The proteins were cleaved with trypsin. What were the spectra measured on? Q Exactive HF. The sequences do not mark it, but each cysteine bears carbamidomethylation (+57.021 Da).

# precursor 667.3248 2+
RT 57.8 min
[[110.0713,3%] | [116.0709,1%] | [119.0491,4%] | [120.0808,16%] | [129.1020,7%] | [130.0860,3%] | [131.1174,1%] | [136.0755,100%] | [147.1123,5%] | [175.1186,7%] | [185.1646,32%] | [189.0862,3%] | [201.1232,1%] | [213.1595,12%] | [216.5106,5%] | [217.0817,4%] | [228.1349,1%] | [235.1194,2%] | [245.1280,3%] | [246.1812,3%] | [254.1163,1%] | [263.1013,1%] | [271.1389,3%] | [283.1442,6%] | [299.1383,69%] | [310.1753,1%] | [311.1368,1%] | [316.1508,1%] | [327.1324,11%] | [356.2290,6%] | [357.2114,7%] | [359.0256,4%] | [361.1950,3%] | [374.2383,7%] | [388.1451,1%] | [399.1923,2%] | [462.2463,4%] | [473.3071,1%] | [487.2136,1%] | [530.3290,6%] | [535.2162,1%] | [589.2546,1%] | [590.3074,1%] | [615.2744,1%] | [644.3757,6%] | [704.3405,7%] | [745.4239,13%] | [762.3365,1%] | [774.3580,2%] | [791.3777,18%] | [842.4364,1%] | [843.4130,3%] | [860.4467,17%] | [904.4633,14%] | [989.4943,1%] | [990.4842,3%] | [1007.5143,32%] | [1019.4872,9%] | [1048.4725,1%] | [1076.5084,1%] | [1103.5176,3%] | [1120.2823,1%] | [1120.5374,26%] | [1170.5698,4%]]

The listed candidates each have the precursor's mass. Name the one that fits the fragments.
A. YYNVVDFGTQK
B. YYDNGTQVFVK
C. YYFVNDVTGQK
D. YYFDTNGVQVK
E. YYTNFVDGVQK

D: YYFDTNGVQVK. The b and y ion matches total 4 for A, 5 for B, 5 for C, 11 for D and 5 for E.

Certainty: 0.99
Annotation:
y_1 147.11
y_2 246.18
y_3 374.24
y_4 473.31
y_5 530.33
y_6 644.38
y_7 745.42
y_8 860.45
y_9 1007.51
y_10 1170.57
b_2 327.13
y_1-H2O 129.10
y_1-NH3 130.09
y_3-H2O 356.23
y_3-NH3 357.21
y_8-H2O 842.44
y_8-NH3 843.41
y_9-H2O 989.49
y_9-NH3 990.48
a_2 299.14
DT-CO internal 189.09
DT internal 217.08
VQ internal 228.13
FD internal 263.10
NGV internal 271.14
YF-CO internal 283.14
YF internal 311.14
DTNG internal 388.15
imm. F 120.08
imm. Y 136.08